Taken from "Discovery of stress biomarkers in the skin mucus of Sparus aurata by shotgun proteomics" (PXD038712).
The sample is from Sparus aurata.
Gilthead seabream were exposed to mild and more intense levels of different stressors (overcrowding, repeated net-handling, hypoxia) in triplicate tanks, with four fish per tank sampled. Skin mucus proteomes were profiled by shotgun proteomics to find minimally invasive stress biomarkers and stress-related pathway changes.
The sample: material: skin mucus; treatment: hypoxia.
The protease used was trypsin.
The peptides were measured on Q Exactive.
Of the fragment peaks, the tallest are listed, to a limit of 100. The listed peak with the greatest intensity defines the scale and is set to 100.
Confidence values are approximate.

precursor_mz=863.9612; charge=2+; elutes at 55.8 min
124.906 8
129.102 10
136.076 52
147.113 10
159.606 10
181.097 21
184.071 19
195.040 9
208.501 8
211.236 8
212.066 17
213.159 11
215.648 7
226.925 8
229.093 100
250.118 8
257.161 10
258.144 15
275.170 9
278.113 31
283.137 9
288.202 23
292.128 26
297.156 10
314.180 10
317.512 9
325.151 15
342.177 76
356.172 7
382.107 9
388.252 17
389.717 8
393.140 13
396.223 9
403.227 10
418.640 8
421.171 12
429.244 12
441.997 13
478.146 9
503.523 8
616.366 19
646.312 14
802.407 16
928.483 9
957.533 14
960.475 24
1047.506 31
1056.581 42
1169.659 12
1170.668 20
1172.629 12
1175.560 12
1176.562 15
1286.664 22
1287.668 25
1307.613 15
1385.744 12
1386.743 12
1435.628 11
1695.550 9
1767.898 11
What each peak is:
b(2): 229.093
b(3): 342.177
y(11) M+1: 1287.668
y(11): 1286.664
y(5): 616.366
b(2)-NH3: 212.066
y(3): 388.252
y(2)-NH3: 258.144
b(3)-NH3: 325.151
y(8): 957.533
y(12) M+1: 1386.743
y(12): 1385.744
y(10): 1172.629
y(1): 147.113
y(1)-H2O: 129.102
a(3): 314.180
y(2)-H2O: 257.161
y(2): 275.170
Proposed peptide: NNLVNNTNQVEVLQK 99%
Formula: C72H123N23O26
Calculated mass: 1725.9010 Da
Precursor error: +4.0 ppm
Bonds covered: 9 of 14
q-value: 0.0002
Protein's organism: Sparus aurata
Observed mass: 1725.908 Da
Likely co-fragmented peptide: YQEMQSSAGVAGDDLR [z=2] - y(2) 288.202, b(2) 292.128, y(3) 403.227, b(3) 421.171, y(6) 646.312, y(8) 802.407, y(10) 960.475, y(11) 1047.506, y(12) 1175.560